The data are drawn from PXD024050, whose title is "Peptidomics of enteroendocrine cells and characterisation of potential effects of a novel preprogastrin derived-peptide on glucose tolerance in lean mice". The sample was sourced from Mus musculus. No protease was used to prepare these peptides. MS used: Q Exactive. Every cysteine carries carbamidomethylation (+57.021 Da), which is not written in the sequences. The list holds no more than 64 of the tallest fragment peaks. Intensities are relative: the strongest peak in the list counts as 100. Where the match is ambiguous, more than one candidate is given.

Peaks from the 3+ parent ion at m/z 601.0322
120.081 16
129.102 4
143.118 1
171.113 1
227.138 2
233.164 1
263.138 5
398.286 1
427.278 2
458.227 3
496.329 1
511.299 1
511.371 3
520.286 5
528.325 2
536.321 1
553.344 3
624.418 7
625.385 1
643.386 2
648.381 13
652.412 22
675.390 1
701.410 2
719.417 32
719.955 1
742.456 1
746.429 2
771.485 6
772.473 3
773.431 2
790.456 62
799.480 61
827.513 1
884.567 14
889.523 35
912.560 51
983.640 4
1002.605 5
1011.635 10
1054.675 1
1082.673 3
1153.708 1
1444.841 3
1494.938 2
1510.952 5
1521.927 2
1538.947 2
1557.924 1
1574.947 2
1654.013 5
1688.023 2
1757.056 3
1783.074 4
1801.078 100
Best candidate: (+42.01)-ALLRGVFIVAAKRTPF, 99%
PTMs: acetylation on the N-terminus
Chemical formula: C86H141N23O19
Theoretical neutral mass: 1800.0774 Da
Precursor mass error: -1.5 ppm
Share of listed intensity explained: 92%
Protein: 3-ketoacyl-CoA thiolase, mitochondrial (Acaa2, Q8BWT1)
Observed mass: 1800.075 Da
Order not fixed by the main ion series: L3-G5, R13-T14, P15-F16
What each peak is: 263.138 [y2], 520.286 [y4], 648.381 [y5], 719.417 [y6], 790.456 [y7], 889.523 [y8], 1002.605 [y9], 1574.947 [y14], 1688.023 [y15], 227.138 [b2], 553.344 [b5], 652.412 [b6], 799.480 [b7], 912.560 [b8], 1011.635 [b9], 1082.673 [b10], 1153.708 [b11], 1538.947 [b14], 701.410 [y6-H2O], 773.431 [y7-NH3], 1444.841 [y13-NH3], 1557.924 [y14-NH3], 536.321 [b5-NH3], 1521.927 [b14-NH3], 624.418 [a6], 771.485 [a7], 884.567 [a8], 983.640 [a9], 1054.675 [a10], 1510.952 [a14], 1801.078 [parent], 143.118 [int VA-CO], 171.113 [int VA], 427.278 [int AAKR], 120.081 [immonium F]